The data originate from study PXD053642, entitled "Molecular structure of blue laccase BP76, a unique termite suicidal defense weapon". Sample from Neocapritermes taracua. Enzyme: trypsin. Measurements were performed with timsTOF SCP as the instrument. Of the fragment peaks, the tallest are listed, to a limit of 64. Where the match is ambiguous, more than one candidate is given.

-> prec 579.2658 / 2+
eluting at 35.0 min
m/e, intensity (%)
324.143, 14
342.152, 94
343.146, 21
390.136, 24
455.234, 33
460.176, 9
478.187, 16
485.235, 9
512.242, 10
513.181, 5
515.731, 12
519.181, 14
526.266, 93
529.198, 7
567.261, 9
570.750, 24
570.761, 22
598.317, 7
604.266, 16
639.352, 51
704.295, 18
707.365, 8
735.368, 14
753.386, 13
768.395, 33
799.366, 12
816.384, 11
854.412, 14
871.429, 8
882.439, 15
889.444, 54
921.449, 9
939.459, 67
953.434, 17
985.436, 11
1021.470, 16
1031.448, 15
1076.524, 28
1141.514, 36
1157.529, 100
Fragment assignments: [(342.152, "y2 +HW"), (455.234, "y3 +I"), (526.266, "y4 +A"), (639.352, "y5 +L"), (768.395, "y6 +E"), (882.439, "y7 +N"), (939.459, "y8 +G"), (390.136, "b4"), (519.181, "b5 +E"), (816.384, "b8 +LAI"), (953.434, "b9 +H"), (324.143, "y2-H2O"), (921.449, "y8-H2O"), (799.366, "b8-NH3"), (889.444, "b9-CH4SO"), (570.761, "precursor-NH3++"), (1157.529, "precursor")]
Candidate peptides:
  M(+15.99)AGNELAIHW (99%)
PTMs: oxidation on M1
Chemical formula: C51H76N14O15S
Error: -14.2 ppm
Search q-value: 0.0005
Protein match: Laccase BP76 (A0A0S3AND7)
Residues whose order the peaks leave open: M1-A2